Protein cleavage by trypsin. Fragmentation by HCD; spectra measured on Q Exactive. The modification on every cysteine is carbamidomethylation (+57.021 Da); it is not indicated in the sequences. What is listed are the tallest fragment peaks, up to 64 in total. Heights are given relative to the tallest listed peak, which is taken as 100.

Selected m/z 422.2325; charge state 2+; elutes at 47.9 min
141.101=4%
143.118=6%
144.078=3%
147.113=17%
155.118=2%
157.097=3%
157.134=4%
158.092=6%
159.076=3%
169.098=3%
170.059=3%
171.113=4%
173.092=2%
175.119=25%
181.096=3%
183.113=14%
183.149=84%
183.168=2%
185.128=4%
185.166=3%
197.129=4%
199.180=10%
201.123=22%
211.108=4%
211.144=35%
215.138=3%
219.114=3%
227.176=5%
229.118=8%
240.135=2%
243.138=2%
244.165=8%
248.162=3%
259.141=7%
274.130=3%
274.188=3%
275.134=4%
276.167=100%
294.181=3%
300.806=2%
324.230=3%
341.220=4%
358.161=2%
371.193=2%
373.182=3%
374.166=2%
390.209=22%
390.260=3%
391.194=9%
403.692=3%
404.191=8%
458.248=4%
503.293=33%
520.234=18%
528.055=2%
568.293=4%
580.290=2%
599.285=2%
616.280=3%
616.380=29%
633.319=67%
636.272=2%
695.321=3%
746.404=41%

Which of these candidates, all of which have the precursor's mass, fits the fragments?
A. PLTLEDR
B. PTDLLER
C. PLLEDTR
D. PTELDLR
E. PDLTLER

Which one? C, PLLEDTR.

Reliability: 0.99
Fragment matches:
- y1-NH3, 158.092
- y1, 175.119
- a2, 183.149
- internal LL-CO, 199.180
- b2, 211.144
- internal LL, 227.176
- y2-NH3, 259.141
- y2, 276.167
- b3, 324.230
- internal LED, 358.161
- y3-H2O, 373.182
- y3-NH3, 374.166
- y3, 391.194
- y4, 520.234
- b5, 568.293
- y5, 633.319
- y6, 746.404